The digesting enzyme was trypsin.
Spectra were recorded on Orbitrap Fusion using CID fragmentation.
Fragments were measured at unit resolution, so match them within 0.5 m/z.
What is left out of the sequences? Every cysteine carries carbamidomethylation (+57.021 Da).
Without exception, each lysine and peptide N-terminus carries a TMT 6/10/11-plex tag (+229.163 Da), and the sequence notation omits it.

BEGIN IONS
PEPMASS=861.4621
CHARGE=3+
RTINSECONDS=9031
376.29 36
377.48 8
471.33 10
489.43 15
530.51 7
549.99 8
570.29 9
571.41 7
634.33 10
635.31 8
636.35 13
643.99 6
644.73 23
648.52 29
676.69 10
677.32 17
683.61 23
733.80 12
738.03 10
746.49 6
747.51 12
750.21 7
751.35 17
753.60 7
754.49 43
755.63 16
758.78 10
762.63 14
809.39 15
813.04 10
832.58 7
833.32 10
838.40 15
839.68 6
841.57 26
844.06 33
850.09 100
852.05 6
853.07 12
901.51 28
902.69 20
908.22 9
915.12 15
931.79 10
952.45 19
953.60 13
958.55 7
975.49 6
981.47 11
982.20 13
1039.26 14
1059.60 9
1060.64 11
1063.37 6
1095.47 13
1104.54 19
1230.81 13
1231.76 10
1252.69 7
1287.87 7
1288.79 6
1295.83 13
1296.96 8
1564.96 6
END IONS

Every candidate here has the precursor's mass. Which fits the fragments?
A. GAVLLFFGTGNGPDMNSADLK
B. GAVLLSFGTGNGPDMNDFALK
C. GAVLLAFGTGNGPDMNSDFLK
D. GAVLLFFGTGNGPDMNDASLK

C = GAVLLAFGTGNGPDMNSDFLK.

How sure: 99%
Assigned peaks: 754.49 -> b6; 376.29 -> y1; 648.52 -> y9^2; 901.51 -> b7; 841.57 -> y14^2; 644.73 -> b12^2; 683.61 -> b5; 902.69 -> b7 isotope; 952.45 -> y6; 751.35 -> y4; 677.32 -> y10^2; 755.63 -> b6 isotope; 838.40 -> y5; 489.43 -> y2; 915.12 -> y15^2; 762.63 -> y12^2; 1295.83 -> y9; 953.60 -> y6 isotope; 636.35 -> y3; 1230.81 -> b11; 733.80 -> y11^2; 471.33 -> y2-H2O; 1231.76 -> b11 isotope; 813.04 -> y13^2; 1059.60 -> b9; 570.29 -> b4; 377.48 -> y1 isotope; 1296.96 -> y9 isotope; 549.99 -> b10-H2O^2; 832.58 -> y14-H2O^2; 958.55 -> b8; 530.51 -> b9^2; 1287.87 -> b12; 1063.37 -> y18^2; 1288.79 -> b12 isotope